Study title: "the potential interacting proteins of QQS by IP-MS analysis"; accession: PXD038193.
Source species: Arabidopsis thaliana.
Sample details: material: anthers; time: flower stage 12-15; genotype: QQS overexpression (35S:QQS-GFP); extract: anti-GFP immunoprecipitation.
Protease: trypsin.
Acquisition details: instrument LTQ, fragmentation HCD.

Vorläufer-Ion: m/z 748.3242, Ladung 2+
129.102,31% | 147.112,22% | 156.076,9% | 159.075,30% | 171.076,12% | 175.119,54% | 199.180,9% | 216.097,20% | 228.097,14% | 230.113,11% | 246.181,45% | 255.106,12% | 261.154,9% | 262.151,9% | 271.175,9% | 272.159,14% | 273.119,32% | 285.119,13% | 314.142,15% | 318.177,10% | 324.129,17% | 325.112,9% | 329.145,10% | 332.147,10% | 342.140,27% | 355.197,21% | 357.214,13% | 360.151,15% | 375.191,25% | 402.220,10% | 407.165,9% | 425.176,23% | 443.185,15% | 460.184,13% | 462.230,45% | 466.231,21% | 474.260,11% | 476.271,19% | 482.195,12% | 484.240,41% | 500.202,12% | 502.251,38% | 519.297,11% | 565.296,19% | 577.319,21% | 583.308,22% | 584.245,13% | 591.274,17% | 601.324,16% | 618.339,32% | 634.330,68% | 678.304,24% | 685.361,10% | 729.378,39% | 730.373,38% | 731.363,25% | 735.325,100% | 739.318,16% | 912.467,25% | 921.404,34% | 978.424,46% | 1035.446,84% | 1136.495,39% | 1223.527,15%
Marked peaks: 147.11 = y1, 261.15 = y2, 318.18 = y3, 462.23 = y5, 591.27 = y6, 678.30 = y7, 735.33 = y8, 921.40 = y9, 978.42 = y10, 1035.45 = y11, 1136.50 = y12, 1223.53 = y13, 159.08 = b2, 216.10 = b3, 273.12 = b4, 360.15 = b5, 129.10 = y1-H2O, 255.11 = b4-H2O, 342.14 = b5-H2O, 443.19 = b6-H2O, 739.32 = precursor-H2O 2+, 460.18 = internal WGSE
Possible identities:
#1 TGGGSTGGWGSESGGNK [confident, 99%]
Mods: none | Matched intensity: 43% | Backbone bonds with an ion: 14 of 16 | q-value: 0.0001 | Measured neutral mass: 1494.634 Da | Stretches of unproven order: T1-G2, S13-G14